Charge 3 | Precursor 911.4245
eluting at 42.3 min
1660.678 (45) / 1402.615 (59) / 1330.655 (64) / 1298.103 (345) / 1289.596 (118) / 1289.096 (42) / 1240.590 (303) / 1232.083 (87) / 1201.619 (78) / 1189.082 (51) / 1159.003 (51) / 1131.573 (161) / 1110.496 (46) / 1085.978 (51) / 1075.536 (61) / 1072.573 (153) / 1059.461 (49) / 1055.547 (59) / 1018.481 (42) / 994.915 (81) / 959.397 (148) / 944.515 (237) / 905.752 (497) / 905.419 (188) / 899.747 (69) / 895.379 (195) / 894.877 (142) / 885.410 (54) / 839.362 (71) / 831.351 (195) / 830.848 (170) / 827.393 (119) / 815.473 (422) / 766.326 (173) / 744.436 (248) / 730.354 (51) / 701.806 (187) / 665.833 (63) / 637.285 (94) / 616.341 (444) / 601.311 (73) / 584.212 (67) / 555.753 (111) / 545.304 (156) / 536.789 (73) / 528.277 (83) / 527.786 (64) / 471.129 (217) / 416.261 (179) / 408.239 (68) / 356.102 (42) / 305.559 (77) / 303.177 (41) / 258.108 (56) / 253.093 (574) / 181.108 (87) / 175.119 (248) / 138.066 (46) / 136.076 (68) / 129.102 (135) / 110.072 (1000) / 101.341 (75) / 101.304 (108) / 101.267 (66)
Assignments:
175.119,y1 +R
303.177,y2 +Q
416.261,y3 +L
545.304,y4 +E
616.341,y5 +A
744.436,y6 +K
815.473,y7 +A
408.239,y7++
944.515,y8 +E
1072.573,y9 +Q
536.789,y9++
1201.619,y10 +E
601.311,y10++
1330.655,y11 +E
665.833,y11++
730.354,y12++ +E
1018.481,y16++
1131.573,y18++ +LL
1189.082,y19++ +D
1240.590,y20++ +C
827.393,y20+++
1298.103,y21++ +D
253.093,b2 +HD
356.102,b3 +C
471.129,b4 +D
584.212,b5 +L
1110.496,b9
555.753,b9++
637.285,b10++ +Y
1402.615,b11 +E
701.806,b11++
766.326,b12++ +E
1660.678,b13 +E
830.848,b13++
894.877,b14++ +Q
959.397,b15++ +E
994.915,b16++ +A
1159.003,b19++ +KAE
528.277,y4-NH3
1055.547,y9-NH3
527.786,y9-H2O++
1232.083,y20-NH3++
1289.096,y21-H2O++
1289.596,y21-NH3++
1085.978,b18-NH3++
905.419,p-H2O+++
905.752,p-NH3+++
258.108,int EQ
110.072,immonium H
136.076,immonium Y
831.351,b13++ isotope
895.379,b14++ isotope
Candidate sequences: {"HDCDLLREQYEEEQEAKAELQR": "near certain, 99%"}
Modifications: none; Chemical formula: C113H178N34O43S; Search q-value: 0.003; Precursor neutral mass: 2731.252 Da; Residues whose order the peaks leave open: R7-Q9

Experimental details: The sample under study is from Mus musculus. Recorded for this sample: treatment: pulsed SILAC heavy lysine diet. The sample was digested using trypsin. Which fragmentation method? HCD.